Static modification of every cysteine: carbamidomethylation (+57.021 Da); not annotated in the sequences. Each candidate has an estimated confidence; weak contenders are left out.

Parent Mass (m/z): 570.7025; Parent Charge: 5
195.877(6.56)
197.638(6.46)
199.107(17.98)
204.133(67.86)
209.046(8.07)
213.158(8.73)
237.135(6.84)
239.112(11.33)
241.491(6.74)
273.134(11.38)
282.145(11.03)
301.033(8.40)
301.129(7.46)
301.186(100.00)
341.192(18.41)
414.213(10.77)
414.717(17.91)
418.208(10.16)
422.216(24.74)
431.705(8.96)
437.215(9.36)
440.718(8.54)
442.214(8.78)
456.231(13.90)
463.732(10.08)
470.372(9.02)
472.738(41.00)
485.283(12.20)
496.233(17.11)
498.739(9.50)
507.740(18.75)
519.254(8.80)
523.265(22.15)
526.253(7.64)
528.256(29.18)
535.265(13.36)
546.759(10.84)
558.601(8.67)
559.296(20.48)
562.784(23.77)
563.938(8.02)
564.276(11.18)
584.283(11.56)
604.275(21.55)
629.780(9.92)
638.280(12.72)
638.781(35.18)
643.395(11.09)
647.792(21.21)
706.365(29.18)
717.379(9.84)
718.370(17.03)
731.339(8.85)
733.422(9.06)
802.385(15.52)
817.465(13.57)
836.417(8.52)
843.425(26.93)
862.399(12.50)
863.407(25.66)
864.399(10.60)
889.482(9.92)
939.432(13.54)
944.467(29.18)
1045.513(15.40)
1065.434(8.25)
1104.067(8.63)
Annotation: y(5) = 643.395 | y(14)++ = 733.422 | y(16)++ = 817.465 | y(18)++ = 889.482 | b(2) = 213.158 | b(9) = 944.467 | b(9)++ = 472.738 | b(23)++ = 1104.067 | b(9)-H2O++ = 463.732 | b(10)-NH3++ = 528.256
Call: LVSESKQDGQSGPAGRPPVTSGAFLHVK (low)

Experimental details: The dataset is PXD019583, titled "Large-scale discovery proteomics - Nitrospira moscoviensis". Sample origin: Nitrospira moscoviensis. The sample: run type: fraction series; strain: M-1; genome: NZ_CP011801.1; material: cells; medium: NOB mineral salts medium with nitrite; setting: membrane bioreactor, steady state; extract: soluble protein fraction, high pH reversed-phase fractionated; fraction: high pH fraction 6. Enzyme: trypsin. The instrument used was Q Exactive.